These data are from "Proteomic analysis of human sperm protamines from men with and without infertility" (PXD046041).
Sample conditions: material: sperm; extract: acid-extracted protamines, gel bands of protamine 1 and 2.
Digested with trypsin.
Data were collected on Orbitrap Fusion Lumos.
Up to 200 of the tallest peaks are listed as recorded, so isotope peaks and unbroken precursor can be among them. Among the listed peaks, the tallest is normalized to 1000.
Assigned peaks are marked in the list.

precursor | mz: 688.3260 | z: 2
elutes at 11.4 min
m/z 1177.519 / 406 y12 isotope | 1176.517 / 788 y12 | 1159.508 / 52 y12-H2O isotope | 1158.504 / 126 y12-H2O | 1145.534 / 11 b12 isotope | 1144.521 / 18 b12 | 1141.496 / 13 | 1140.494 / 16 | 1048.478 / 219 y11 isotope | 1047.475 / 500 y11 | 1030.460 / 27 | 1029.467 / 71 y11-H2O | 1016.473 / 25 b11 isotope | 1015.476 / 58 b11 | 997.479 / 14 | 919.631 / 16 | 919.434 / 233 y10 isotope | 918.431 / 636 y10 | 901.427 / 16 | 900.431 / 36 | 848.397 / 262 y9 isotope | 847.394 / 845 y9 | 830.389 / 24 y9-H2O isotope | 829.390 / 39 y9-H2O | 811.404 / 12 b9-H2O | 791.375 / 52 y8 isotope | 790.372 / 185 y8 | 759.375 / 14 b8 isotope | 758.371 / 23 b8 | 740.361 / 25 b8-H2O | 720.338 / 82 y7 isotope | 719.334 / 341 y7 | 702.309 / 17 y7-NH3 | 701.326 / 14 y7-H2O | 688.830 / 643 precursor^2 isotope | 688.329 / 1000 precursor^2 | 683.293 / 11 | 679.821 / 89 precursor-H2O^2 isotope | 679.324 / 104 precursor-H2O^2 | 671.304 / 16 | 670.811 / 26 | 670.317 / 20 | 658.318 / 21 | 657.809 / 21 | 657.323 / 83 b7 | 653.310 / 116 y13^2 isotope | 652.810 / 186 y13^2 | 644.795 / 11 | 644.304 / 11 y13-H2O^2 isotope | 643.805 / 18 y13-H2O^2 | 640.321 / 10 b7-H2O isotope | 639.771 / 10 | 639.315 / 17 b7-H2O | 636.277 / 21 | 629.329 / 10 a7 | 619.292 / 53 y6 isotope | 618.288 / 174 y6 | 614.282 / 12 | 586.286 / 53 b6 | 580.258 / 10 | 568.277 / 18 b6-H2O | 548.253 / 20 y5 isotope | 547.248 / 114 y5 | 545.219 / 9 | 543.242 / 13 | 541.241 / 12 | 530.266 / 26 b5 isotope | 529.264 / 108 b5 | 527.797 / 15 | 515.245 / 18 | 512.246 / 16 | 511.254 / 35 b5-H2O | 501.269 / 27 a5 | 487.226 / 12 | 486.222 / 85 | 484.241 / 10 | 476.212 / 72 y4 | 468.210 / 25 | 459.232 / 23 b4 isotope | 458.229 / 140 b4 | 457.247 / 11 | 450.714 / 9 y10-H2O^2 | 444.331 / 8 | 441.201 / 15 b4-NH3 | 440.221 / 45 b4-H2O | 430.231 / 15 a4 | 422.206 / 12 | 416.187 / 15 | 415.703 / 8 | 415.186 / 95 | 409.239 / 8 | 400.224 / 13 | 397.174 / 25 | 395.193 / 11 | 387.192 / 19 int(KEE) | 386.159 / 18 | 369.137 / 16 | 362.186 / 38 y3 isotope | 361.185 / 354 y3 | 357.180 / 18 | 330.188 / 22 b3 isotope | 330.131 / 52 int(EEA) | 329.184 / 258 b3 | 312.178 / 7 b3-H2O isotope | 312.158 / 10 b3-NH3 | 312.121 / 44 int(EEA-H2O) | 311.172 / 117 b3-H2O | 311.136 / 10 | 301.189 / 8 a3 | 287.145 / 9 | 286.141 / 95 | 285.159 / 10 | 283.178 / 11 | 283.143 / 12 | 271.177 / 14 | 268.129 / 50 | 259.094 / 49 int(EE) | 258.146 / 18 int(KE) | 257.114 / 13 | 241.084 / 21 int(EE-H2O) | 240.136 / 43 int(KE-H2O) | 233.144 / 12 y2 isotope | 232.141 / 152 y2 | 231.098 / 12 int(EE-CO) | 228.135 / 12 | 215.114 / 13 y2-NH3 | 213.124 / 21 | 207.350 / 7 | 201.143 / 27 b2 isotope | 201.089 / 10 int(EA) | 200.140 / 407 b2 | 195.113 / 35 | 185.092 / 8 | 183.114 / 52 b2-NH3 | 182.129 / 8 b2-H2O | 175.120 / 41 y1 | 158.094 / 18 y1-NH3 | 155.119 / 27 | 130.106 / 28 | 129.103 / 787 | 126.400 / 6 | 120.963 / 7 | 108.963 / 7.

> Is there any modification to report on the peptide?
None.

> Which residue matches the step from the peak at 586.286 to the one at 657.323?
Gap 71.037: alanine (A), residue mass 71.037.

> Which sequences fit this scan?
AKEEAGATAADEGR
Confidence in the match: 99%
Runners-up: none

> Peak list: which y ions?
y1, y2, y3, y4, y5, y6, y7, y8, y9, y10, y11, y12 and y13.

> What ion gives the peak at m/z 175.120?
The ion y1 gives the peak at m/z 175.120; it corresponds to the last residue (R), charge 1+.

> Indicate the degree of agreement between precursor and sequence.
The theoretical m/z is 688.3260, which gives an error of -0.1 ppm.